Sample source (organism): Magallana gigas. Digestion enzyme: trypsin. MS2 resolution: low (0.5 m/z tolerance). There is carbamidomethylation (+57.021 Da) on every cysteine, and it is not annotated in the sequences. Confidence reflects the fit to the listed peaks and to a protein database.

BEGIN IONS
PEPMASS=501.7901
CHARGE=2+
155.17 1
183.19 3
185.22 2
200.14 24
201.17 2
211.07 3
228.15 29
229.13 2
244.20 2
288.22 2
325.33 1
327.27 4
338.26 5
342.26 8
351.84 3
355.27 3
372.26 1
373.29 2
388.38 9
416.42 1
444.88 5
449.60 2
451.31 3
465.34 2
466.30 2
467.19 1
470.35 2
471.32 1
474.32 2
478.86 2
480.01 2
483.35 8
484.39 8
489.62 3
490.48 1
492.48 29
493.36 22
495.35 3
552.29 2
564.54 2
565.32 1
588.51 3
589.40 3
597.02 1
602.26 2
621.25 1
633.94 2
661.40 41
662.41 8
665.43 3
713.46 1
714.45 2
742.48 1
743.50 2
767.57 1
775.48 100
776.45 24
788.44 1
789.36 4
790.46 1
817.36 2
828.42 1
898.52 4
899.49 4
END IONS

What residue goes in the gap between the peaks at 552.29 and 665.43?
Delta = 113.14; match: leucine or isoleucine (L/I) (residue mass 113.08).

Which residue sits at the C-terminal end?
R (arginine).

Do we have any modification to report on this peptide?
No, none.

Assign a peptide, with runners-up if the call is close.
NINPLLYR 99%

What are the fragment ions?
y2 (338.26) | y3 (451.31) | y5 (661.40) | y6 (775.48) | y6^2+ (388.38) | y7^2+ (444.88) | b2 (228.15) | b3 (342.26) | b5 (552.29) | b6 (665.43) | b2-NH3 (211.07) | a2 (200.14) | p-H2O^2+ (492.48) | y5 13C (662.41) | y6 13C (776.45)

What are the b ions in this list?
b2, b3, b5 and b6.

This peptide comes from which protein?
Dolichyl-diphosphooligosaccharide--protein glycosyltransferase 48 kDa subunit (A0A8W8K5P7), residues 165 to 172 (not unique: other genes encoding it, 2).

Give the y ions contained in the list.
y2, y3, y5, y6 and y7.